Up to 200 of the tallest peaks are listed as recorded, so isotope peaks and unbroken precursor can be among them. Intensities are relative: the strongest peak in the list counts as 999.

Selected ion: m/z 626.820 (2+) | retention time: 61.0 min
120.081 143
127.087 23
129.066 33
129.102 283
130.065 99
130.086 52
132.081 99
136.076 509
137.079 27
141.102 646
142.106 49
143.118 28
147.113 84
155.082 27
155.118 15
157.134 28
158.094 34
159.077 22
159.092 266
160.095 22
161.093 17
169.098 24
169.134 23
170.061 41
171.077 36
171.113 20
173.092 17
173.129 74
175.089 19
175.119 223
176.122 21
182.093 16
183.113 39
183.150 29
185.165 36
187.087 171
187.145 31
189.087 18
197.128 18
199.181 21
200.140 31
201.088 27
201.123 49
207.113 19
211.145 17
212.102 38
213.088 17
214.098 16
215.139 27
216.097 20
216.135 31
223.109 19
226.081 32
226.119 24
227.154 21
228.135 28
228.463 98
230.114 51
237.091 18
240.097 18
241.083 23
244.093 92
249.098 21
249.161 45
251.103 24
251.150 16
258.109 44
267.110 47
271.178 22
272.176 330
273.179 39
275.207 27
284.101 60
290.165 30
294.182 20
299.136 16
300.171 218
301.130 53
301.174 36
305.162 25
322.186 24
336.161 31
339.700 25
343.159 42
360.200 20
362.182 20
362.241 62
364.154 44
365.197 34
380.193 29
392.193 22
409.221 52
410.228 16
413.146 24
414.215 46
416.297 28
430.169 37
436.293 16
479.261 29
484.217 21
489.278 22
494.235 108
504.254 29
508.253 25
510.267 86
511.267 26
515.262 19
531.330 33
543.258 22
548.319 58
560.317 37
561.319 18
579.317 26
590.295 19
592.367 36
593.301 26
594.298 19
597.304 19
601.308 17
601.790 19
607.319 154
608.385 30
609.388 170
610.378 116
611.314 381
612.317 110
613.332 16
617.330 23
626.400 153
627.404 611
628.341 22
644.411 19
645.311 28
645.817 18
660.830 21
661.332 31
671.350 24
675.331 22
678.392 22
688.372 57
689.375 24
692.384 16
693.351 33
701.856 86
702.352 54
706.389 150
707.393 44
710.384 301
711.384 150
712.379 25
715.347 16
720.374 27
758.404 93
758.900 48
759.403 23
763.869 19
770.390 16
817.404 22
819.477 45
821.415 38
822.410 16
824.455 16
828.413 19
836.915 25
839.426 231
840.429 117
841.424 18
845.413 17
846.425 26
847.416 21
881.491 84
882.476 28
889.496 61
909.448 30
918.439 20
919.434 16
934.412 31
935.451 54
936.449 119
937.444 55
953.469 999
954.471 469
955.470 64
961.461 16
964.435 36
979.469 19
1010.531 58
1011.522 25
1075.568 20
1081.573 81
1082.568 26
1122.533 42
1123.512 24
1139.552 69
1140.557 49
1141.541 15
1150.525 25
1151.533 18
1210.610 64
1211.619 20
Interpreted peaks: 120.08 imm(F); 158.09 y1-NH3; 159.09 imm(W); 160.10 imm(W) 13C; 161.09 internal TS-CO; 171.08 internal TS-H2O; 173.13 internal VT-CO; 175.12 y1; 176.12 y1 13C; 183.11 internal VT-H2O; 189.09 internal TS; 201.12 internal VT; 216.10 internal NE-CO; 226.08 internal NE-H2O; 244.09 internal NE; 272.18 a2; 273.18 a2 13C; 300.17 b2; 301.13 internal WN; 301.17 b2 13C; 305.16 y2-NH3; 322.19 y2; 343.16 internal NEV; 392.19 y3-NH3; 409.22 y3; 410.23 y3 13C; 414.22 b3; 430.17 internal WNE; 510.27 y4; 511.27 y4 13C; 515.26 a4; 543.26 b4; 593.30 y5-H2O; 611.31 y5; 612.32 y5 13C; 693.35 y6-NH3; 710.38 y6; 711.38 y6 13C; 821.42 y7-H2O; 839.43 y7; 840.43 y7 13C; 935.45 y8-H2O; 936.45 y8-NH3; 937.44 y8-NH3 13C; 953.47 y8; 954.47 y8 13C; 955.47 y8 13C2; 1139.55 y9; 1140.56 y9 13C
Rank 1: LWNEVTTSFR - 0.99
Matched intensity: 42% | Backbone bonds with an ion: 9 of 9 | Protein: DEP domain-containing protein 1A (DEPDC1, Q5TB30) | Species: Homo sapiens | Order not fixed by the main ion series: none

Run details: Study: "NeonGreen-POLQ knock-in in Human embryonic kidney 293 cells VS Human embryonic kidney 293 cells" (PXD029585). The sample was obtained from Homo sapiens. Sample details: strain: HEK-293T; material: nuclear extract; extract: mNeonGreen-Trap immunoprecipitation. The peptides result from digestion with trypsin. The spectra come from Orbitrap Exploris 480, and fragmentation was by HCD.